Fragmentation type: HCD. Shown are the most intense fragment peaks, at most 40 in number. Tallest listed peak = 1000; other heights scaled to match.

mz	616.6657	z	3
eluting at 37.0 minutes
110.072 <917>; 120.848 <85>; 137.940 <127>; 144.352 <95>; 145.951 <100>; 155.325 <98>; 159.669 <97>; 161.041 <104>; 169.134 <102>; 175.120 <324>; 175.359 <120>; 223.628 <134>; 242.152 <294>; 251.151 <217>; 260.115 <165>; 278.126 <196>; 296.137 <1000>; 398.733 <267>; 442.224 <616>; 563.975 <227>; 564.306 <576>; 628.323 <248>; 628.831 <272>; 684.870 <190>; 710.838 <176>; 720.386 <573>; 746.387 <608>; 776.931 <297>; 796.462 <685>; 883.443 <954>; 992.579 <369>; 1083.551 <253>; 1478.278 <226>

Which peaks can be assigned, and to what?
y1 +R (175.120), y6 (746.387), y7 +H (883.443), y7++ (442.224), y9 +SI (1083.551), y11++ +AT (628.323), y12++ +L (684.870), y13++ +A (720.386), y14++ +L (776.931), y15+++ +H (563.975), b3 +ASH (296.137), b3-H2O (278.126), internal QL (242.152), internal HL (251.151), imm H (110.072)

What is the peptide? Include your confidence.
ASHLALATSIHQSQLDR
Probability: 99%
Alternative assignments: -